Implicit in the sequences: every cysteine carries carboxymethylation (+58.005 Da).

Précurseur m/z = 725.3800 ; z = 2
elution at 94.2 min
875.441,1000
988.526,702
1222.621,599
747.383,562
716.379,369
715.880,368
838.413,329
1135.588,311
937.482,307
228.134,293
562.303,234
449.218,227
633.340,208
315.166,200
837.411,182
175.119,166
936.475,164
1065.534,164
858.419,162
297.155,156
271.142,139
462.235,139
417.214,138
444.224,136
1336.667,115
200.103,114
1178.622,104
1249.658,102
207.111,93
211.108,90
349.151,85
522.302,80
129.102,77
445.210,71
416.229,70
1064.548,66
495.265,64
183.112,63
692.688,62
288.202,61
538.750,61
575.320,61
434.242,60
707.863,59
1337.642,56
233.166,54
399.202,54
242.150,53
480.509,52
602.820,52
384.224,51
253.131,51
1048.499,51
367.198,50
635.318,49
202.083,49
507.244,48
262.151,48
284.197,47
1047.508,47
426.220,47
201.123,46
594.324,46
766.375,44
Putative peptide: INSFIQNAICLR
How sure: 99%
Could also be: nothing close
Molecular formula: C63H104N18O19S | Monoisotopic mass: 1448.7446 Da | Explained intensity: 62% | Bond coverage: 11 of 11 | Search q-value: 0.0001 | Order taken from the database: none
Ions assigned: [(175.12, "y1"), (288.20, "y2"), (449.22, "y3"), (562.30, "y4"), (633.34, "y5"), (747.38, "y6"), (875.44, "y7"), (988.53, "y8"), (1135.59, "y9"), (1222.62, "y10"), (1336.67, "y11"), (228.13, "b2"), (315.17, "b3"), (462.24, "b4"), (575.32, "b5"), (858.42, "y7-NH3"), (211.11, "b2-NH3"), (297.16, "b3-H2O"), (444.22, "b4-H2O"), (445.21, "b4-NH3"), (434.24, "a4"), (716.38, "parent-H2O++"), (202.08, "int NS"), (242.15, "int IQ"), (349.15, "int NSF")]

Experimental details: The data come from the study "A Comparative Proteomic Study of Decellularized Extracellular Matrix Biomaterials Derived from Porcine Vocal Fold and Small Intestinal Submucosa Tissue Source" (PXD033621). Source organism: Sus scrofa. The sample: material: small intestinal submucosa; treatment: decellularized (commercial). Digestion was done with trypsin. MS/MS acquired on Orbitrap Fusion.